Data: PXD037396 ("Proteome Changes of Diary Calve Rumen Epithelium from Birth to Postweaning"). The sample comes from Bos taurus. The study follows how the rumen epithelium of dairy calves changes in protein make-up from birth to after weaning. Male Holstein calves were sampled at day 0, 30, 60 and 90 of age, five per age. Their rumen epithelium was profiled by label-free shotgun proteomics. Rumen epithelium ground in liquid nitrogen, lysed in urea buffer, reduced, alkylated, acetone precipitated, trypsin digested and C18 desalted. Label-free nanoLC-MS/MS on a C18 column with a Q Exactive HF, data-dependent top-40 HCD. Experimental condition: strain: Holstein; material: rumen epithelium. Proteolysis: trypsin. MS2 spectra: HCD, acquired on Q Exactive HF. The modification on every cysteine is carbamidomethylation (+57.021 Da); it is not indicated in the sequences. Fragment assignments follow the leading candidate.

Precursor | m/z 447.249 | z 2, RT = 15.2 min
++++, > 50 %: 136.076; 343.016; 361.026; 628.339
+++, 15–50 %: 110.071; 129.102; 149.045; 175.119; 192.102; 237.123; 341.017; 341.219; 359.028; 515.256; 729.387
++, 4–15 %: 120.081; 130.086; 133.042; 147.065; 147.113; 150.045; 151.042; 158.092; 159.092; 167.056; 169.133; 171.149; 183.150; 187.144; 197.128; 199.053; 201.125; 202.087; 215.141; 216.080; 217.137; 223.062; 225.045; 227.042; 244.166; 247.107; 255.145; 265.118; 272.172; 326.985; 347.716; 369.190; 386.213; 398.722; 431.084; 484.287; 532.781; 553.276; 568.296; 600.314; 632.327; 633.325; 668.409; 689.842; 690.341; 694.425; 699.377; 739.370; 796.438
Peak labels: 129.102 [y1-H2O]; 341.219 [y3]; 147.113 [y1]; 796.438 [y7]; 244.166 [y2]; 600.314 [y5]; 398.722 [y7 2+]; 632.327 [b6-H2O]; 130.086 [y1-NH3]; 553.276 [b5]; 699.377 [y6]; 133.042 [imm C(cam)]
Likeliest peptide: PPVVCPPK
Chance of being right: 85%
Modifications: only the fixed ones | Chemical formula: C41H68N10O10S | Monoisotopic mass: 892.4841 Da | Bonds covered: 6 of 7 | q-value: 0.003 | Neutral mass: 892.483 Da | Termini: one end was not made by the enzyme | Order not fixed by the main ion series: V4-C5